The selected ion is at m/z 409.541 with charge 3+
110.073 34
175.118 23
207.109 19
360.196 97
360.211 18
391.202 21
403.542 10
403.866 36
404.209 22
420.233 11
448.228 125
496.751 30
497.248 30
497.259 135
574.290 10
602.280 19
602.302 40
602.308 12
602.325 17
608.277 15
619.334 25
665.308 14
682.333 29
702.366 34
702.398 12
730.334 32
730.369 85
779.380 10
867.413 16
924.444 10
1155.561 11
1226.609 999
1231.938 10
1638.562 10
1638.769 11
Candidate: RAYGPGQHGQR [0.99]
Modifications: none
Theoretical neutral mass: 1225.6065 Da
Backbone bonds with an ion: 8 of 10
Measured neutral mass: 1225.601 Da
Order taken from the database: R1-Y3
Assignments:
110.073,H immonium
175.118,y1
360.196,y3
391.202,b3
403.542,precursor-H2O^3
403.866,precursor-NH3^3
420.233,a4
448.228,b4
497.259,y4
602.302,b6
608.277,y5-NH3
665.308,y6-NH3
682.333,y6
702.366,a7
730.369,b7
779.380,y7
867.413,b8
924.444,b9
1226.609,precursor

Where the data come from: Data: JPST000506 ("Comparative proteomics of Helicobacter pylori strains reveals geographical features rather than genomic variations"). Conditions of this sample: organism: Helicobacter pylori. Proteins were cut into peptides with trypsin.